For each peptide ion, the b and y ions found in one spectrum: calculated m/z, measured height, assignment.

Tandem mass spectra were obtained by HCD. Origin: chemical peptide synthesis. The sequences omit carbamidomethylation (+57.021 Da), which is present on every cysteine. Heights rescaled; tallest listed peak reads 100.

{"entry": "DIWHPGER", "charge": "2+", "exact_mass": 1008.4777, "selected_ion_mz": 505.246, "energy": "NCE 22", "masses": [175.119, 229.118, 298.151, 361.183, 391.191, 415.198, 447.733, 458.236, 552.257, 595.295, 781.374, 835.373], "heights": [13, 11, 26, 2, 97, 7, 17, 100, 41, 50, 30, 8], "label": ["y(1)+", "b(2)+", "y(5)++", "y(3)+", "y(6)++", "b(3)+", "y(7)++", "y(4)+", "b(4)+", "y(5)+", "y(6)+", "b(7)+"]}

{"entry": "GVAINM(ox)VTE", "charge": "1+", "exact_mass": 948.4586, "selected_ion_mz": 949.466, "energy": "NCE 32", "masses": [148.060, 157.097, 228.134, 249.108, 341.218, 455.261, 495.212, 602.297, 609.255, 701.365, 722.339, 793.376, 802.413], "heights": [2, 20, 100, 15, 16, 10, 19, 35, 23, 14, 3, 3, 5], "label": ["y(1)+", "b(2)+", "b(3)+", "y(2)+", "b(4)+", "b(5)+", "y(4)+", "b(6)+", "y(5)+", "b(7)+", "y(6)+", "y(7)+", "b(8)+"]}

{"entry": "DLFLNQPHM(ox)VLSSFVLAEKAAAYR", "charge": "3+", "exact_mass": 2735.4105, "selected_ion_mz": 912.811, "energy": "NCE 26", "masses": [229.118, 376.187, 489.271, 551.294, 679.389, 731.372, 808.431, 879.468, 886.474, 992.552, 1003.530, 1067.559, 1124.581], "heights": [25, 62, 12, 25, 12, 25, 25, 38, 12, 25, 100, 12, 38], "label": ["b(2)+", "b(3)+", "b(4)+", "y(5)+", "y(6)+", "b(6)+", "y(7)+", "y(8)+", "y(16)++", "y(9)+", "y(18)++", "y(19)++", "y(20)++"]}

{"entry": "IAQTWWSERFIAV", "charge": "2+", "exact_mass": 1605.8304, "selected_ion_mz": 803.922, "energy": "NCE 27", "masses": [118.086, 185.128, 189.123, 313.187, 414.235, 579.788, 600.314, 605.377, 653.322, 709.864, 745.383, 821.452, 1007.531, 1193.610, 1294.658, 1305.637], "heights": [11, 32, 22, 36, 32, 48, 13, 14, 53, 13, 19, 53, 100, 56, 44, 32], "label": ["y(1)+", "b(2)+", "y(2)+", "b(3)+", "b(4)+", "b(9)++", "b(5)+", "y(5)+", "b(10)++", "b(11)++", "b(12)++", "y(7)+", "y(8)+", "y(9)+", "y(10)+", "b(10)+"]}